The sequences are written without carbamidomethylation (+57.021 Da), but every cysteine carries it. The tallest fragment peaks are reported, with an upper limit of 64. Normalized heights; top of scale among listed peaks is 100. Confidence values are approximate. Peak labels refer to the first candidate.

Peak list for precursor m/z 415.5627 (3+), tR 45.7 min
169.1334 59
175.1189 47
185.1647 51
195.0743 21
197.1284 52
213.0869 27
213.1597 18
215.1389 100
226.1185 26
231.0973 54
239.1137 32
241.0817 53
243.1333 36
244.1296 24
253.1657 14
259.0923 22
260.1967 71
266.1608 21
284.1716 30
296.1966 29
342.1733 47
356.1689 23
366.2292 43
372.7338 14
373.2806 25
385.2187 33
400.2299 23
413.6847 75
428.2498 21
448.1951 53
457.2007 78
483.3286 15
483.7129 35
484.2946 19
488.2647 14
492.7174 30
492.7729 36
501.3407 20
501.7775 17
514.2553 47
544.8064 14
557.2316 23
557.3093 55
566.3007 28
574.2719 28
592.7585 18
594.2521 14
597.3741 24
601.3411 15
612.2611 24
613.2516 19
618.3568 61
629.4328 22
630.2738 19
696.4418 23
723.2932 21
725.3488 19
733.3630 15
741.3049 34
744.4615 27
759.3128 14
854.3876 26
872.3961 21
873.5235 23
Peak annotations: 215.1389 is a(2) | 243.1333 is b(2) | 260.1967 is y(2) | 372.7338 is y(6)++ | 373.2806 is y(3) | 428.2498 is y(7)-H2O++ | 483.3286 is y(4)-H2O | 492.7729 is y(8)-H2O++ | 501.3407 is y(4) | 501.7775 is y(8)++ | 566.3007 is y(9)++ | 629.4328 is y(5) | 744.4615 is y(6) | 854.3876 is b(7)-H2O | 872.3961 is b(7)
Best match: LEEEDKQILK
Conf.: almost certain, 99%
Chemical formula: C54H93N13O20
Calculated mass: 1243.6660 Da
Precursor mass error: +0.2 ppm
Bonds covered: 7 of 9
Organism: Ruegeria pomeroyi
Measured neutral mass: 1243.666 Da
Another precursor seems to contribute: MRQTGHDSAEAPVVIVTHK, charge 5, m/z 416.02; its peaks: 284.1716 is y(2) | 385.2187 is y(3) | 574.2719 is b(5) | 597.3741 is y(5) | 696.4418 is y(6)

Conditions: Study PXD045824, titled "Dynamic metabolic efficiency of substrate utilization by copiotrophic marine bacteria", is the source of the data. The study's record names Alteromonas macleodii and Ruegeria pomeroyi DSS-3. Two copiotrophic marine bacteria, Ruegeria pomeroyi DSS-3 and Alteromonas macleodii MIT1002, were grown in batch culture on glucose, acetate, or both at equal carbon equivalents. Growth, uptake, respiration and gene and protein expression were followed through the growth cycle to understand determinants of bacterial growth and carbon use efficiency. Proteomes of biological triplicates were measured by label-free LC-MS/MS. Sample details: strain: DSS-3; material: cells; medium: glucose + acetate. Cleaved with trypsin. Instrument for these spectra: Orbitrap Fusion.